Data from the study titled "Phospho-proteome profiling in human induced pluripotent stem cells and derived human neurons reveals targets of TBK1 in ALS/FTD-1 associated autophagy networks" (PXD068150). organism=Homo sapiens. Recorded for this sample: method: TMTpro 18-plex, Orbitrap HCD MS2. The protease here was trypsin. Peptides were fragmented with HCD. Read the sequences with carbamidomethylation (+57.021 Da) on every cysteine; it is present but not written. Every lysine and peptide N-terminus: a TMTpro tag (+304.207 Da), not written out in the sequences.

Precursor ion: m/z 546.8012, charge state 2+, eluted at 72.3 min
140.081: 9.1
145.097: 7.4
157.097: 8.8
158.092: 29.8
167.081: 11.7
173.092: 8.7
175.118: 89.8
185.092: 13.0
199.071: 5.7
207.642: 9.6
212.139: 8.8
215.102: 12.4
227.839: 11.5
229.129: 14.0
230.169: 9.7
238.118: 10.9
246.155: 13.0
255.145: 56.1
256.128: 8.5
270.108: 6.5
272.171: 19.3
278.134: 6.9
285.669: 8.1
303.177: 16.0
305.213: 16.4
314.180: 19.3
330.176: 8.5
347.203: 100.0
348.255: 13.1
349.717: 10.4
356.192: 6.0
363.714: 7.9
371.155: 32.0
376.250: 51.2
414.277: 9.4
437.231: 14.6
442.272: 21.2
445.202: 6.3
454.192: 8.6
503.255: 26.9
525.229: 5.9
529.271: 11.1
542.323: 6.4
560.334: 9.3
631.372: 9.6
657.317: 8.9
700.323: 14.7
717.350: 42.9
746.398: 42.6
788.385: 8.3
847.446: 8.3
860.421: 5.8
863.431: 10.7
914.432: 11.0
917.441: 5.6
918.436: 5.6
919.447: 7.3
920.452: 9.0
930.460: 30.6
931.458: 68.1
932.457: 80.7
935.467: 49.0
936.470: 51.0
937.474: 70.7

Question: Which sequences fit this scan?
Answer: APSADTAR
Confidence: confident

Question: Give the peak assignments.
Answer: y1-NH3 (158.092) | y1 (175.118) | y2-NH3 (229.129) | int. PSA-H2O (238.118) | y2 (246.155) | int. PSA (256.128) | cleaved tag (305.213) | y3-NH3 (330.176) | y3 (347.203) | a1 (348.255) | int. PSAD (371.155) | b1 (376.250) | y4-NH3 (445.202) | b3-H2O (542.323) | b3 (560.334) | b4 (631.372) | y7-NH3 (700.323) | y7 (717.350) | b5 (746.398) | b6 (847.446)

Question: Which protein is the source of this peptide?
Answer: Spindlin interactor and repressor of chromatin-binding protein (SPINDOC, Q9BUA3), residues 100 to 107.

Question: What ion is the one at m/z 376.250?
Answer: mz=376.250; ion=b1; description=the first residue (A), charge 1+

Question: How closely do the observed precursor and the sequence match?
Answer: Expected m/z 546.8021; deviation -1.6 ppm.